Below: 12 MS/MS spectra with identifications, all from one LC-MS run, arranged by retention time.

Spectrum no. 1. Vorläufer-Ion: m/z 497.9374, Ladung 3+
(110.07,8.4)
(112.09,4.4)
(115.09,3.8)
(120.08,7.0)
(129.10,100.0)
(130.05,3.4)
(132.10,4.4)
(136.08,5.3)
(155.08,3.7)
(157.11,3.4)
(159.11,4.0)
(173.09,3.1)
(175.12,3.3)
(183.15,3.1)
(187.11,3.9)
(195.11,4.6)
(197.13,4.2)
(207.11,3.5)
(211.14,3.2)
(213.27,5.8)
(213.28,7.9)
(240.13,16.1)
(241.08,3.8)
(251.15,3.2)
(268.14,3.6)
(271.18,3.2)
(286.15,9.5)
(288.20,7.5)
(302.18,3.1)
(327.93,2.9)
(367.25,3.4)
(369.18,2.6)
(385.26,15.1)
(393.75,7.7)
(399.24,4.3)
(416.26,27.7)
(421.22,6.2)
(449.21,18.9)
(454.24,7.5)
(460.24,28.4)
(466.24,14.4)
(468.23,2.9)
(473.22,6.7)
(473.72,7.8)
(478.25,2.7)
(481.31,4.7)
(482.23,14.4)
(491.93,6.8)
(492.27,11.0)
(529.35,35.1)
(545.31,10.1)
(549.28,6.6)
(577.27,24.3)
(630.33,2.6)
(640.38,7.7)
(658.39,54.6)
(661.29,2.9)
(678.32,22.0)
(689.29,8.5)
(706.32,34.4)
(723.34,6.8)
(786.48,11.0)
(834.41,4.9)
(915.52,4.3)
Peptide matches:
1. REYQEKEIQRL - almost certain
PTMs: none; Calculated mass: 1490.7841 Da; Share of listed intensity explained: 54%; Protein: TNFAIP3-interacting protein 1 (TNIP1, Q15025); Taxon: Homo sapiens; Stretches of unproven order: R1-E2
Fragment matches:
y5 658.39
y4 529.35
b5 706.32
y3 416.26
b4 577.27
a5 678.32
b3 449.21
b7 2+ 482.23
p-NH3 3+ 492.27
y6 786.48
b2 286.15
b5-NH3 689.29
b7-H2O 2+ M+1 473.72
y6 2+ 393.75
y5-H2O 640.38
y2 288.20
p-H2O 3+ 491.93
b7-H2O 2+ 473.22
a4 549.28
a3 421.22
Y immonium 136.08
b6 834.41
R-NH3 immonium 112.09
y1 132.10
y7 915.52
y3-NH3 399.24
b2-H2O 268.14
y2-NH3 271.18

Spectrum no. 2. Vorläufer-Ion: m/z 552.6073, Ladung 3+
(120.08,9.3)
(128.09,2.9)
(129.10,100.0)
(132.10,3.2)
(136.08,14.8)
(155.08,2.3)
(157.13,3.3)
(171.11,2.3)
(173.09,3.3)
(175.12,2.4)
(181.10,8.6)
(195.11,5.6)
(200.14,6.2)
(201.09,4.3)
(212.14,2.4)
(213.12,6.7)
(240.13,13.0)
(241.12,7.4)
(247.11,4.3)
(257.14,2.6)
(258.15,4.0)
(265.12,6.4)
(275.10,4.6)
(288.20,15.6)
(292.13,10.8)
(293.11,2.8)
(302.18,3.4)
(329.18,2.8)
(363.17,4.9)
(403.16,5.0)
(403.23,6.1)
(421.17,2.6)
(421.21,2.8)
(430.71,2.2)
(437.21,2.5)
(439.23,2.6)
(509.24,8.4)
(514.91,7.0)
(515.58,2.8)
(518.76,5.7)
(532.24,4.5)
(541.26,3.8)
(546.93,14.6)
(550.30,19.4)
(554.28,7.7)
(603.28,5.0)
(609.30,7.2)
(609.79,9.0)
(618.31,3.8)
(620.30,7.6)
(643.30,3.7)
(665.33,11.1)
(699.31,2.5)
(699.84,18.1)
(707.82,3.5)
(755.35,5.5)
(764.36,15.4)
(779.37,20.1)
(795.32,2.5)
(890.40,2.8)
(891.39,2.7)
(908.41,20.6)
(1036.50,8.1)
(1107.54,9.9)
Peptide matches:
1. KEYQAKENDFDRL - almost certain
PTMs: none; Calculated mass: 1654.7951 Da; Share of listed intensity explained: 63%; Protein: Coatomer subunit epsilon (COPE, O14579); Taxon: Homo sapiens; Stretches of unproven order: none
Fragment matches:
y7 908.41
y6 779.37
y4 550.30
y11 2+ 699.84
y2 288.20
y12 2+ 764.36
Y immonium 136.08
p-NH3 3+ 546.93
b2-H2O 240.13
y5 665.33
internal YQ 292.13
y9 1107.54
F immonium 120.08
y10-NH3 2+ 609.79
y8 1036.50
y9 2+ 554.28
b5 620.30
b2-NH3 241.12
y10-H2O 2+ 609.30
internal EY-CO 265.12
internal AK 200.14
y3 403.23
y8 2+ 518.76
y12-H2O 2+ 755.35
b5-NH3 603.28
internal EYQ-H2O 403.16
internal YQA 363.17
internal EY-H2O 275.10
b4-NH3 532.24
b2 258.15
y10 2+ 618.31
y1 132.10
y7-H2O 890.40
internal EY 293.11
internal AKE 329.18
b3 421.21
y7-NH3 891.39
b7 2+ 439.23
internal EYQ 421.17
b7-NH3 2+ 430.71

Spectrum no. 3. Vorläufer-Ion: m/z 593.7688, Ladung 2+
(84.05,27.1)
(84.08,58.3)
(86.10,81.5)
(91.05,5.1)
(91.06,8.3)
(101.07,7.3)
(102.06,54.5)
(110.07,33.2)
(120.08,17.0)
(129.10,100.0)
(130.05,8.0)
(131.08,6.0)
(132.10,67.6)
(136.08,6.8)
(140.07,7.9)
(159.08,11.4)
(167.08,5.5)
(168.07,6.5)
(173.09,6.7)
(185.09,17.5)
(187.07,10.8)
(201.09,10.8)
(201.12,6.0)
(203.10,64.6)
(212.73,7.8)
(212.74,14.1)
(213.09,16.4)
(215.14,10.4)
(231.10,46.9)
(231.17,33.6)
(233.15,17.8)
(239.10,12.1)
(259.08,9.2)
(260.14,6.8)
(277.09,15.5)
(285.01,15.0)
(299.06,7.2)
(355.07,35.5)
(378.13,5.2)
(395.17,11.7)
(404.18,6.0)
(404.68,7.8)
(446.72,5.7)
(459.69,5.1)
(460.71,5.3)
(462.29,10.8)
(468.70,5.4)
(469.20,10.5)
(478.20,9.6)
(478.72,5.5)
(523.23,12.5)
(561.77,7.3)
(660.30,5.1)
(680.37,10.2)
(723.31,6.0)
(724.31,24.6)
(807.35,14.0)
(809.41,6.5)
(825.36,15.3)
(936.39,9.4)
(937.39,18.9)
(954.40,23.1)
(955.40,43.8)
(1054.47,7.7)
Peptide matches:
1. TEM(ox)ESMKTTL - highly likely
PTMs: oxidation on M3; Calculated mass: 1185.5257 Da; Share of listed intensity explained: 46%; Protein: Protein Spindly (SPDL1, Q96EA4); Taxon: Homo sapiens; Stretches of unproven order: T1-E2, S5-M6, K7-T8
Fragment matches:
L/I immonium 86.10
y1 132.10
a2 203.10
K-NH3 immonium 84.08
E immonium 102.06
b2 231.10
E-H2O immonium 84.05
b8 954.40
y2 233.15
b2-H2O 213.09
y4 462.29
y2-H2O 215.14
y6 680.37
b8-H2O 936.39
p-CH4SO 2+ 561.77
y7 809.41
y8-CH4SO 2+ 446.72
y8 2+ 478.72
b8-H2O 2+ 468.70
b3 378.13

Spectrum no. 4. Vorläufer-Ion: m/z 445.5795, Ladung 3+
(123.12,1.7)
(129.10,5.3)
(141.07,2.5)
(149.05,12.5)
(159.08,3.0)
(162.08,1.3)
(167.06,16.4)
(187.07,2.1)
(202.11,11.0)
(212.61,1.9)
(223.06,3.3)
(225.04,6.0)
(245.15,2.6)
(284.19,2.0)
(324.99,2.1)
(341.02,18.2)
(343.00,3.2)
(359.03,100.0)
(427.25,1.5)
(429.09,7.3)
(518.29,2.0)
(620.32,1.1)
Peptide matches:
1. GEISSKLSEKSGL - highly likely
PTMs: none; Calculated mass: 1333.7089 Da; Share of listed intensity explained: 4%; Protein: ORC ubiquitin ligase 1 (OBI1, Q5W0B1); Taxon: Homo sapiens; Stretches of unproven order: G1-E2, S4-L7, S8-L13
Fragment matches:
a2 159.08
b2 187.07
y10 2+ 518.29
y6 620.32

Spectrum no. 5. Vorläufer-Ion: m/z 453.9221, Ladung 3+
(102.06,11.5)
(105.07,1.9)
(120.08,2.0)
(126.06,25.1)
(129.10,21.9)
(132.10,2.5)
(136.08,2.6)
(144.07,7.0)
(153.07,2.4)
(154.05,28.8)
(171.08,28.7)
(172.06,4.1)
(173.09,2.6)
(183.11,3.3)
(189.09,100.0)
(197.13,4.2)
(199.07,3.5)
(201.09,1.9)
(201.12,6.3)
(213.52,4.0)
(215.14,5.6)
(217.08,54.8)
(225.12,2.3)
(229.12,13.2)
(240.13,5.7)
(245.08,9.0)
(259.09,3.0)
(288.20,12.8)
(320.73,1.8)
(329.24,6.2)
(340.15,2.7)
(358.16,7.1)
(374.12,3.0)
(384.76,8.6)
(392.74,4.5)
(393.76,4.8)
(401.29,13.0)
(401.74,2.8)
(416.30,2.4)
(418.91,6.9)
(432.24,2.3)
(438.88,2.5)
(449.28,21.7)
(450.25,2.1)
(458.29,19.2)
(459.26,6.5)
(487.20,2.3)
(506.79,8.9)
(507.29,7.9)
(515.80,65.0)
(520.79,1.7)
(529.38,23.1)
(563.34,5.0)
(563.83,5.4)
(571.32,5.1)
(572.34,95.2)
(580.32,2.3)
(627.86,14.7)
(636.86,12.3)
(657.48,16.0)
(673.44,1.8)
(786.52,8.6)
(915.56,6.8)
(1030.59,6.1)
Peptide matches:
1. SELDEEKKIRL - almost certain
PTMs: none; Calculated mass: 1358.7405 Da; Share of listed intensity explained: 75%; Protein: SH3 domain-containing kinase-binding protein 1 (SH3KBP1, Q96B97); Taxon: Homo sapiens; Stretches of unproven order: none
Fragment matches:
a2 189.09
y9 2+ 572.34
y8 2+ 515.80
b2 217.08
y4 529.38
y7-H2O 2+ 449.28
y7 2+ 458.29
y5 657.48
y10-H2O 2+ 627.86
internal LD 229.12
y3 401.29
y2 288.20
y10 2+ 636.86
E immonium 102.06
internal DE 245.08
y8-H2O 2+ 506.79
y6-H2O 2+ 384.76
y6 786.52
y8-NH3 2+ 507.29
internal ELD 358.16
y7 915.56
internal LD-CO 201.12
y5 2+ 329.24
y8 1030.59
y9-NH3 2+ 563.83
y9-H2O 2+ 563.34
y6 2+ 393.76
b2-H2O 199.07
internal EE 259.09
internal DEE 374.12
internal ELD-H2O 340.15
y1 132.10
internal ELDE 487.20
y5-NH3 2+ 320.73

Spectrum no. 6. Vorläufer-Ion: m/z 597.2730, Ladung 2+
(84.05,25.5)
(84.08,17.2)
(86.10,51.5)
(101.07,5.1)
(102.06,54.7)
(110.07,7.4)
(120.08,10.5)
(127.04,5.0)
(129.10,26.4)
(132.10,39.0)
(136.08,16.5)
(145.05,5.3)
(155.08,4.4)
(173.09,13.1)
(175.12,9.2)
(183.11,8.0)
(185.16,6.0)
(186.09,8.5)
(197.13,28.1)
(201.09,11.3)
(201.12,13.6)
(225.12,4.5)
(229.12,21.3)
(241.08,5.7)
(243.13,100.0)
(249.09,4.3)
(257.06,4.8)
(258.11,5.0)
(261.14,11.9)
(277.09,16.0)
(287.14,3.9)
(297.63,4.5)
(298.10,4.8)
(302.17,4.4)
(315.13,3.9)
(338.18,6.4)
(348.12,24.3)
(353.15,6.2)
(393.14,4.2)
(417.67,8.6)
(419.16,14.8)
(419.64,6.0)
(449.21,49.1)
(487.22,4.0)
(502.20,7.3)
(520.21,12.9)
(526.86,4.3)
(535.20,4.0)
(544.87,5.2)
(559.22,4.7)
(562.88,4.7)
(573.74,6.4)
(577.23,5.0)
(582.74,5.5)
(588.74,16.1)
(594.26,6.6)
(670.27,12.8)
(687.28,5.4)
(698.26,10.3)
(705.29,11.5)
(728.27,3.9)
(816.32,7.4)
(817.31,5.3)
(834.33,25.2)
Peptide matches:
1. M(ox)EAATGQEVEL - almost certain
PTMs: oxidation on M1; Calculated mass: 1192.5282 Da; Share of listed intensity explained: 61%; Protein: 26S proteasome non-ATPase regulatory subunit 11 (PSMD11, O00231); Taxon: Homo sapiens; Stretches of unproven order: M1-E2
Fragment matches:
y2-H2O 243.13
E immonium 102.06
L/I immonium 86.10
y1 132.10
E-H2O immonium 84.05
b8 834.33
b3 348.12
internal EV 229.12
b2 277.09
b4 419.16
internal EV-CO 201.12
internal AT 173.09
b5 520.21
y2 261.14
b7 705.29
internal EA 201.09
internal GQ 186.09
b8-H2O 816.32
b5-H2O 502.20
b7-H2O 687.28
b8-NH3 817.31
Q immonium 101.07
internal QE 258.11
b6 577.23
b6-H2O 559.22
internal AT-H2O 155.08
a2 249.09
internal TGQ 287.14
internal GQE 315.13

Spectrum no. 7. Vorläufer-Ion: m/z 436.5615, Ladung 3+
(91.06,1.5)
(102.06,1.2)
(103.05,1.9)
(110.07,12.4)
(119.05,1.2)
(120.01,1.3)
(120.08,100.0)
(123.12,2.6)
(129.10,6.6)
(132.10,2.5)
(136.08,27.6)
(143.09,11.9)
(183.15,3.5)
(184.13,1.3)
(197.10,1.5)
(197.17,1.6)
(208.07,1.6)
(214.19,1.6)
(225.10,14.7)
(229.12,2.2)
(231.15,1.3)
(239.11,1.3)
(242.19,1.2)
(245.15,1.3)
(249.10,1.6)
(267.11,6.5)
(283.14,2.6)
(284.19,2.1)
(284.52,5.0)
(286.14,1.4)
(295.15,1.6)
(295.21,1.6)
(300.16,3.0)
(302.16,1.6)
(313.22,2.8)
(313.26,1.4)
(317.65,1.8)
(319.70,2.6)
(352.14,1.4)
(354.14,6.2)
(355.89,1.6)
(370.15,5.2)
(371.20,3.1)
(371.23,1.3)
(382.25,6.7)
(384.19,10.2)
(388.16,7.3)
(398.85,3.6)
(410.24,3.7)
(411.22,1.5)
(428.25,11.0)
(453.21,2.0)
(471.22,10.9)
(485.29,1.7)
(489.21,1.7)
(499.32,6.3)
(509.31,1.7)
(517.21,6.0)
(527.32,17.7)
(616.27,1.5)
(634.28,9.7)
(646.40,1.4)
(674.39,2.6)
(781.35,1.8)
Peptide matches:
1. KLADVFYSHEV - almost certain
PTMs: none; Calculated mass: 1306.6558 Da; Share of listed intensity explained: 79%; Protein: UDP-glucose:glycoprotein glucosyltransferase 2 (UGGT2, Q9NYU1); Taxon: Homo sapiens; Stretches of unproven order: K1-L2, H9-V11
Fragment matches:
F immonium 120.08
Y immonium 136.08
b5 527.32
internal SH 225.10
H immonium 110.07
b4 428.25
y4 471.22
y3 384.19
y5 634.28
internal YSH 388.16
internal HE 267.11
a5 499.32
internal SHE 354.14
internal YSHE 517.21
internal YSH-H2O 370.15
b4-H2O 410.24
internal LAD 300.16
b3 313.22
b6 674.39
y2-H2O 229.12
y4-H2O 453.21
y6 781.35
y5 2+ 317.65
b5-H2O 509.31
b3-H2O 295.21
a2 214.19
internal HE-H2O 249.10
y5-H2O 616.27
internal SH-CO 197.10
b4-NH3 411.22
internal ADV 286.14
a6 646.40
internal HE-CO 239.11
E immonium 102.06
b2 242.19

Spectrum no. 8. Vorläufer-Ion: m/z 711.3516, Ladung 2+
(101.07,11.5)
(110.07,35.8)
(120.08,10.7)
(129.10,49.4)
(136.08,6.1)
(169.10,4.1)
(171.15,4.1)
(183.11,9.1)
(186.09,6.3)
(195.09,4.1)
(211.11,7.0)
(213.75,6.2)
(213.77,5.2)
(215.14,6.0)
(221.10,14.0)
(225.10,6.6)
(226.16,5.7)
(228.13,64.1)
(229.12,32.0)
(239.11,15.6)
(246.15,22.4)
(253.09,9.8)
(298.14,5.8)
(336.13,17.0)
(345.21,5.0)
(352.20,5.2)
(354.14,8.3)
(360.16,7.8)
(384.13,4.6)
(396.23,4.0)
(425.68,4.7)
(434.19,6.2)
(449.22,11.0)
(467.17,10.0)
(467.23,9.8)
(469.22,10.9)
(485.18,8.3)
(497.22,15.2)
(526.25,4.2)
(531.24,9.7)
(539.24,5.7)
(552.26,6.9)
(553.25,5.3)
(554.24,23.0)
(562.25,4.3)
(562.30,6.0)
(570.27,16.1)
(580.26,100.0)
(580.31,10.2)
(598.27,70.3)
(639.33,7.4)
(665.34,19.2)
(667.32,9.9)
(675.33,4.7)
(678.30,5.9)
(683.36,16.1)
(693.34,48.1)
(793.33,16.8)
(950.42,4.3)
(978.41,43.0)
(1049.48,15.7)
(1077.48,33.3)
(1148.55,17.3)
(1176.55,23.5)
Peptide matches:
1. RMQDFDGQVVQV - almost certain
PTMs: none; Calculated mass: 1420.6769 Da; Share of listed intensity explained: 33%; Protein: RCC1-like G exchanging factor-like protein (RCC1L, Q96I51); Taxon: Homo sapiens; Stretches of unproven order: R1-D4, Q11-V12
Fragment matches:
y2-H2O 228.13
b8 978.41
b9 1077.48
y2-NH3 229.12
b10 1176.55
y2 246.15
a10 1148.55
b6 793.33
a9 1049.48
Q immonium 101.07
F immonium 120.08
b4 531.24
b5 678.30
b9 2+ 539.24
y3 345.21
b7 2+ 425.68
a8 950.42

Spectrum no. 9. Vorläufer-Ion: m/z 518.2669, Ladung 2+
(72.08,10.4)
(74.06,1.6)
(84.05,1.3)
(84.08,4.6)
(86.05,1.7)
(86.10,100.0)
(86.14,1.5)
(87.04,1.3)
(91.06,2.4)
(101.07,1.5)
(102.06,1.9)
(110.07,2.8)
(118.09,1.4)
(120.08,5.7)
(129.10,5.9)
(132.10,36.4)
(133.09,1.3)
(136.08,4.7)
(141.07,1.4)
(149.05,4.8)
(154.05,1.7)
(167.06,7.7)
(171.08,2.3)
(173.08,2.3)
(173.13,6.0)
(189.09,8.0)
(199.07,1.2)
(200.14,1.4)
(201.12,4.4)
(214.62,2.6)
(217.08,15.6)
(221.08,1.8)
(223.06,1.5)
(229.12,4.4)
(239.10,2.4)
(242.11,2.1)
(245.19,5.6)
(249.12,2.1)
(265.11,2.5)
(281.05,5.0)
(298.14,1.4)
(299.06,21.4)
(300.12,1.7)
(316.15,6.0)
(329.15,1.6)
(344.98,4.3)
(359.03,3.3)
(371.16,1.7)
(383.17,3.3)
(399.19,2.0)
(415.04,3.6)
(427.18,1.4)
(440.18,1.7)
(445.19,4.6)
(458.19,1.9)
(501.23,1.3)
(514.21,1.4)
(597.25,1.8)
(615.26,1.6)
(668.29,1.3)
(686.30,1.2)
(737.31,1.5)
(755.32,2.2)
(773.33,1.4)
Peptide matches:
1. SEVESTASIL - almost certain
PTMs: none; Calculated mass: 1034.5132 Da; Share of listed intensity explained: 62%; Protein: Catenin delta-1 (CTNND1, O60716); Taxon: Homo sapiens; Stretches of unproven order: S1-E2, S5-S8
Fragment matches:
L/I immonium 86.10
y1 132.10
b2 217.08
V immonium 72.08
a2 189.09
internal SI-CO 173.13
b3 316.15
y2 245.19
b4 445.19
internal SI 201.12
internal EV 229.12
E immonium 102.06
T immonium 74.06
b6-H2O 615.26
b5-H2O 514.21
b3-H2O 298.14
b8-H2O 773.33
b4-H2O 427.18
E-H2O immonium 84.05
b7-H2O 686.30
b2-H2O 199.07

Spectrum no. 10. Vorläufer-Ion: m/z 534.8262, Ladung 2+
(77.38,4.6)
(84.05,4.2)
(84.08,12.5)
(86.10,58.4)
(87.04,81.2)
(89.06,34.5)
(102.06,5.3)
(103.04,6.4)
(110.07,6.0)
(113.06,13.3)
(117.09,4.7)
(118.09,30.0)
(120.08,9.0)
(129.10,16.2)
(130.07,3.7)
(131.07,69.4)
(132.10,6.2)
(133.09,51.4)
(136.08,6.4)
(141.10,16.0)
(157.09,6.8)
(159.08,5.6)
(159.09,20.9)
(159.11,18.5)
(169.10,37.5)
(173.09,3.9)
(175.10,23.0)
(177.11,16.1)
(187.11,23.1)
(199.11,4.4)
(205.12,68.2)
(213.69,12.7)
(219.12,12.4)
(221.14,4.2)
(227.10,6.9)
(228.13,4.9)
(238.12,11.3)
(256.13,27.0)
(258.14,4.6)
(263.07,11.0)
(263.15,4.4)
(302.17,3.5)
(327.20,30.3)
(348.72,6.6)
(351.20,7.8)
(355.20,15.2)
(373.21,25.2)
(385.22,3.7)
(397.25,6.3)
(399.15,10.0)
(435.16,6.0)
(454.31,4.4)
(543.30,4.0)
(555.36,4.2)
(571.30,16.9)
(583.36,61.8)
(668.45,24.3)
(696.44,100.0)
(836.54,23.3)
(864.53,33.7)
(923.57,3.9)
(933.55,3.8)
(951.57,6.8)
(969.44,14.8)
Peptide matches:
1. RLLAELPASV - almost certain
PTMs: none; Calculated mass: 1067.6339 Da; Share of listed intensity explained: 47%; Protein: Flotillin-2 (FLOT2, Q14254); Taxon: Homo sapiens; Stretches of unproven order: R1-A4
Fragment matches:
b6 696.44
y2 205.12
b5 583.36
L/I immonium 86.10
b8 864.53
y1 118.09
internal PAS 256.13
y4 373.21
a6 668.45
a8 836.54
y2-H2O 187.11
y4-H2O 355.20
internal PAS-H2O 238.12
b9 951.57
b6 2+ 348.72
b7 2+ 397.25
E immonium 102.06
y3-H2O 258.14
b4 454.31
a5 555.36
E-H2O immonium 84.05
a9 923.57
b9-H2O 933.55

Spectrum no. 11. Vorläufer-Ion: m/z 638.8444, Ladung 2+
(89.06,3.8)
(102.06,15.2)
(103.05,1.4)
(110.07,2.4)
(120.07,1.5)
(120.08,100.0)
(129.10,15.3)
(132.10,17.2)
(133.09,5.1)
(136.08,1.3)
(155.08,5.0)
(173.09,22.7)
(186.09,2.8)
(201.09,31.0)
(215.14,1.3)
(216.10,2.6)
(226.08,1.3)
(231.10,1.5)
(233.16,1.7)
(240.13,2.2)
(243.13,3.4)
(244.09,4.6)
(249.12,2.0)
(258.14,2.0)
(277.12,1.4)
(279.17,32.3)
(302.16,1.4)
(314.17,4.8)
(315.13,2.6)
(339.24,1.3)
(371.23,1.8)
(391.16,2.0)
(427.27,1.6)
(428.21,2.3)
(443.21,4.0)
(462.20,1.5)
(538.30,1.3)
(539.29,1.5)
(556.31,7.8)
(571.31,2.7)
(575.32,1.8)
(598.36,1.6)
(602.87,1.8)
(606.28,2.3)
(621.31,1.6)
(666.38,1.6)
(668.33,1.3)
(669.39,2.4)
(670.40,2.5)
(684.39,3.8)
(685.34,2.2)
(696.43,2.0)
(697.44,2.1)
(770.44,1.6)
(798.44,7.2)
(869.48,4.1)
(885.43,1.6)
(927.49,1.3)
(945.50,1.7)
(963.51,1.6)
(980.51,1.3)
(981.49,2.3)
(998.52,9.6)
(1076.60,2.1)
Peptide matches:
1. AELEKINAEFL - almost certain
PTMs: none; Calculated mass: 1275.6711 Da; Share of listed intensity explained: 77%; Protein: Rab GTPase-binding effector protein 1 (RABEP1, Q15276); Taxon: Homo sapiens; Stretches of unproven order: A1-E2
Fragment matches:
F immonium 120.08
y2 279.17
b2 201.09
a2 173.09
y1 132.10
E immonium 102.06
b9 998.52
b7 798.44
b3 314.17
b8 869.48
b4 443.21
b6 684.39
internal EL 243.13
internal NA 186.09
b5 571.31
internal NAE 315.13
b9-NH3 981.49
internal INAE 428.21
internal EK-H2O 240.13
y9 1076.60
internal EK 258.14
internal EF-CO 249.12
internal LEK 371.23
y8-H2O 945.50
a7 770.44
b6-H2O 666.38
internal KINA 427.27
y8 963.51
internal NAEF 462.20
internal EF 277.12
b9-H2O 980.51
internal EL-CO 215.14

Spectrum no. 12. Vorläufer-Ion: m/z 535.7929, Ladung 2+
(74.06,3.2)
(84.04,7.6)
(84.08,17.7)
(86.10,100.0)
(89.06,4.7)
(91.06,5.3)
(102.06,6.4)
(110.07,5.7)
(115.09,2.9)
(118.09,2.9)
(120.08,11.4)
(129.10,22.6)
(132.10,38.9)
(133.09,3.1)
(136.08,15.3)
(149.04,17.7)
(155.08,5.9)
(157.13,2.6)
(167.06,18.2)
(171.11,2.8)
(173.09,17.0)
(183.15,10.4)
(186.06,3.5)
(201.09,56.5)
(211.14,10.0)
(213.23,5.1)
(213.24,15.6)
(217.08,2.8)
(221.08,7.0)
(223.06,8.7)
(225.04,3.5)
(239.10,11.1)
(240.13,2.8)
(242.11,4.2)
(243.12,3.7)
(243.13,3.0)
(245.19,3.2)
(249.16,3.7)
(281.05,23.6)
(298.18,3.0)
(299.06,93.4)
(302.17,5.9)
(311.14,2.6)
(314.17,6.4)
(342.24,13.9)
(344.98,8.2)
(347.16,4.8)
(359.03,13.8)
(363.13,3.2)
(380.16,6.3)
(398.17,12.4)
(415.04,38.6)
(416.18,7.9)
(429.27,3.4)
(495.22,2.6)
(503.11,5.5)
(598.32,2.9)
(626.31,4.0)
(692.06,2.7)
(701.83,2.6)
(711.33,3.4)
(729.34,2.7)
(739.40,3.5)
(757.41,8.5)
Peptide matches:
1. AELPGSSSPLL - almost certain
PTMs: none; Calculated mass: 1069.5655 Da; Share of listed intensity explained: 38%; Protein: Rho GTPase-activating protein 39 (ARHGAP39, Q9C0H5); Taxon: Homo sapiens; Stretches of unproven order: A1-E2, P4-S7
Fragment matches:
L/I immonium 86.10
b2 201.09
y1 132.10
a2 173.09
y3 342.24
y8 757.41
internal PGSSS 416.18
E-H2O immonium 84.04
E immonium 102.06
b3 314.17
internal PGS 242.11
y8-H2O 739.40
y4 429.27
b8-H2O 711.33
y2 245.19
internal SPL 298.18
b8 729.34

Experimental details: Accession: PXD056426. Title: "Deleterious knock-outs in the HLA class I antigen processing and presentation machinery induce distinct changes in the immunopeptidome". Species: Homo sapiens. Experimental condition: strain: HAP1; material: cultured cells; extract: HLA class I immunopeptides (W6/32 immunoprecipitation). The analysis was done without digesting the sample with a protease. Instrument: Q Exactive HF (fragmentation by HCD).